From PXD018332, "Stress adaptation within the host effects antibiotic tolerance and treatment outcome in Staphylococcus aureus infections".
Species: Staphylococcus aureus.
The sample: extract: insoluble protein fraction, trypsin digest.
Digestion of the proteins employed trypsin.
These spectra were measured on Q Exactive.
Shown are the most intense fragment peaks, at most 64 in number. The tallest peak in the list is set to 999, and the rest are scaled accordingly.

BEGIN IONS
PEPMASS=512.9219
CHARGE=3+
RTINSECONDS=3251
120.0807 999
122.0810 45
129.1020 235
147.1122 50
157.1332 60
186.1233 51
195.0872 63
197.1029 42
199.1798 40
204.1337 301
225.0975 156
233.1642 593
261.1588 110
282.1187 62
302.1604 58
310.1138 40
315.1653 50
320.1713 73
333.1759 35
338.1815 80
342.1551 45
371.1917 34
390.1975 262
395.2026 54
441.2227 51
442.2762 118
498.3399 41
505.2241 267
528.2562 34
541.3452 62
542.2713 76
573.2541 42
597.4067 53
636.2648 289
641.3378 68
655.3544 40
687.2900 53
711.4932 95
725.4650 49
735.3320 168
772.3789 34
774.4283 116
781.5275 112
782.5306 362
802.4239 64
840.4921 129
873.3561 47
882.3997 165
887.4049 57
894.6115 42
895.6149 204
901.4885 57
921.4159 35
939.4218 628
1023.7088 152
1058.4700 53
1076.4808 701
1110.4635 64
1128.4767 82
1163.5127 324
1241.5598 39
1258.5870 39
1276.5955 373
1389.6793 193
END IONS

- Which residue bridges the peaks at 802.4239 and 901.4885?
  The separation is 99.0646, consistent with valine (V) at residue mass 99.0684.

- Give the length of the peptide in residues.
  14 residues in total.

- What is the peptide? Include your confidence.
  {"FLLSHGFVMDGEGK": "99%"}

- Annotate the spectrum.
  m/z 147.1122: y1
m/z 204.1337: y2
m/z 333.1759: y3
m/z 390.1975: y4
m/z 505.2241: y5
m/z 636.2648: y6
m/z 735.3320: y7
m/z 882.3997: y8
m/z 939.4218: y9
m/z 1076.4808: y10
m/z 1163.5127: y11
m/z 1276.5955: y12
m/z 1389.6793: y13
m/z 261.1588: b2
m/z 655.3544: b6
m/z 802.4239: b7
m/z 901.4885: b8
m/z 129.1020: y1-H2O
m/z 186.1233: y2-H2O
m/z 315.1653: y3-H2O
m/z 921.4159: y9-H2O
m/z 1058.4700: y10-H2O
m/z 573.2541: y11-H2O(2+)
m/z 1258.5870: y12-H2O
m/z 233.1642: a2
m/z 774.4283: a7
m/z 195.0872: internal HG
m/z 197.1029: internal SH-CO
m/z 225.0975: internal SH
m/z 282.1187: internal SHG
m/z 320.1713: internal LSH-H2O
m/z 338.1815: internal LSH
m/z 342.1551: internal HGF
m/z 395.2026: internal LSHG
m/z 441.2227: internal HGFV
m/z 120.0807: imm. F
Probable second peptide in the scan: AIDALVPIGR, 2+, precursor 512.81. Ions: b4 371.1917, y4 442.2762, y5 541.3452, y7 725.4650, y8 840.4921